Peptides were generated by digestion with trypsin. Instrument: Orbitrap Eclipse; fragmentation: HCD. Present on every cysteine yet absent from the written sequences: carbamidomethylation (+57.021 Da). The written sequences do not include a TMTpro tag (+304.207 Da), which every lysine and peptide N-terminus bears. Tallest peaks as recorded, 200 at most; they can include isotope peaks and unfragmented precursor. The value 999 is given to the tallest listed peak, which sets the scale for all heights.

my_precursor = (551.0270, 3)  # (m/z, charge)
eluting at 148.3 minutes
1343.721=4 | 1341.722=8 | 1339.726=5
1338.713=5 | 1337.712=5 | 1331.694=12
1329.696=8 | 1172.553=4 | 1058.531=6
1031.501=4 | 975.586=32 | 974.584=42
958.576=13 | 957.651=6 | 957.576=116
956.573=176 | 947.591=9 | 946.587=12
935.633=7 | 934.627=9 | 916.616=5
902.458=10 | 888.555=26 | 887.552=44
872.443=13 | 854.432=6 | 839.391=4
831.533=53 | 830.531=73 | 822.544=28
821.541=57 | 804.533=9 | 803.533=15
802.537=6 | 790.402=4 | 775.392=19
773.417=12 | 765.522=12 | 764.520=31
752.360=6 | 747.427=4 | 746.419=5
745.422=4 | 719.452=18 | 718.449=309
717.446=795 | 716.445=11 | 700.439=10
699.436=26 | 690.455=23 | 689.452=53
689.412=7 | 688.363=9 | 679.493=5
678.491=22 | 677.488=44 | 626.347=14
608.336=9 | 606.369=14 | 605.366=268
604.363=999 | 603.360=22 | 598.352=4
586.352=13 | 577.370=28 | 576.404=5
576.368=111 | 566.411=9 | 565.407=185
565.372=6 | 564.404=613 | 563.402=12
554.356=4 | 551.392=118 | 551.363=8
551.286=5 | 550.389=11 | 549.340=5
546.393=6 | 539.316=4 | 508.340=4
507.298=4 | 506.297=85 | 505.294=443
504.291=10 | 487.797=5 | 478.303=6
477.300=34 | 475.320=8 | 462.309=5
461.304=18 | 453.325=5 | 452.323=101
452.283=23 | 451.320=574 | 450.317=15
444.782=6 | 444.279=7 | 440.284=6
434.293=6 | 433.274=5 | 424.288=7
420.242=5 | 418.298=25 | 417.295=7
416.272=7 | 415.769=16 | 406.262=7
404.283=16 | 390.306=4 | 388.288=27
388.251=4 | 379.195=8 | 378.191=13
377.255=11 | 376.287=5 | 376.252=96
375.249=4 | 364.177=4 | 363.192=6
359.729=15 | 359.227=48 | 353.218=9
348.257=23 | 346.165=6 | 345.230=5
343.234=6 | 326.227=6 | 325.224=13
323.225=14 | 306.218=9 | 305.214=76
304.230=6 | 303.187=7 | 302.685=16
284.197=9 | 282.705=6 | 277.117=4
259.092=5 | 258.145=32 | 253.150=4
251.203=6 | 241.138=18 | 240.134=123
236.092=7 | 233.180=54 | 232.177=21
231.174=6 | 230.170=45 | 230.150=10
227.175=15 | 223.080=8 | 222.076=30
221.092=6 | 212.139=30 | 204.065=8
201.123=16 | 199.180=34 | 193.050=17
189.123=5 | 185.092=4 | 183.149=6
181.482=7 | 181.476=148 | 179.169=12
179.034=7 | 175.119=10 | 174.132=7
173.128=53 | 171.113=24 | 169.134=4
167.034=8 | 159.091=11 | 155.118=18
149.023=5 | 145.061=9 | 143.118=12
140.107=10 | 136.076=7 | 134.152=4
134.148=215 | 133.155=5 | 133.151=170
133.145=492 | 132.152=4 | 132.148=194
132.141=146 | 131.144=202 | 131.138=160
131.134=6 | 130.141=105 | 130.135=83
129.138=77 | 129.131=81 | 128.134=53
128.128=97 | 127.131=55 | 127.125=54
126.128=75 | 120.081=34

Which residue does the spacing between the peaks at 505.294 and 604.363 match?
Between the peaks lies a gap of 99.069, matching valine (V), for which the residue mass is 99.068.

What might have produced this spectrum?
AEVILGSIIK
Est. probability: 0.99
Not ruled out: none found

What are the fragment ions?
126.128 tag reporter | 127.125 tag reporter | 127.131 tag reporter | 128.128 tag reporter | 128.134 tag reporter | 129.131 tag reporter | 129.138 tag reporter | 130.135 tag reporter | 130.141 tag reporter | 131.134 tag reporter | 131.138 tag reporter | 131.144 tag reporter | 132.141 tag reporter | 132.148 tag reporter | 132.152 tag reporter | 133.145 tag reporter | 133.151 tag reporter | 133.155 tag reporter | 134.148 tag reporter | 134.152 tag reporter | 143.118 internal-LG-28 | 145.061 internal-GS | 171.113 internal-LG | 173.128 internal-SI-28 | 174.132 internal-SI-28 M+1 | 199.180 internal-IL-28 | 201.123 internal-SI | 227.175 internal-IL | 240.134 internal-LGS-18 | 241.138 internal-LGS-18 M+1 | 258.145 internal-LGS | 282.705 y2^2 | 284.197 internal-ILG | 305.214 tag ion | 306.218 tag ion M+1 | 348.257 a1 | 376.252 b1 | 377.255 b1 M+1 | 434.293 y1-17 | 451.320 y1 | 452.323 y1 M+1 | 453.325 y1 M+2 | 477.300 a2 | 478.303 a2 M+1 | 505.294 b2 | 506.297 b2 M+1 | 507.298 b2 M+2 | 546.393 y2-18 | 564.404 y2 | 565.407 y2 M+1 | 566.411 y2 M+2 | 576.368 a3 | 577.370 a3 M+1 | 586.352 b3-18 | 604.363 b3 | 605.366 b3 M+1 | 606.369 b3 M+2 | 677.488 y3 | 678.491 y3 M+1 | 679.493 y3 M+2 | 689.452 a4 | 690.455 a4 M+1 | 699.436 b4-18 | 700.439 b4-18 M+1 | 717.446 b4 | 718.449 b4 M+1 | 719.452 b4 M+2 | 764.520 y4 | 765.522 y4 M+1 | 802.537 a5 | 803.533 y5-18 | 804.533 y5-18 M+1 | 821.541 y5 | 822.544 y5 M+1 | 830.531 b5 | 831.533 b5 M+1 | 887.552 b6 | 888.555 b6 M+1 | 916.616 y6-18 | 934.627 y6 | 935.633 y6 M+1 | 946.587 a7 | 947.591 a7 M+1 | 956.573 b7-18 | 957.576 b7-18 M+1 | 958.576 b7-18 M+2 | 974.584 b7 | 975.586 b7 M+1

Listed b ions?
b1, b2, b3, b4, b5, b6 and b7.

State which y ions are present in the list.
y1, y2, y3, y4, y5 and y6.

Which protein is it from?
Voltage-gated potassium channel subunit beta-1 (KCNAB1, Q14722, Homo sapiens), residues 147 to 156 (shared; other genes: 1).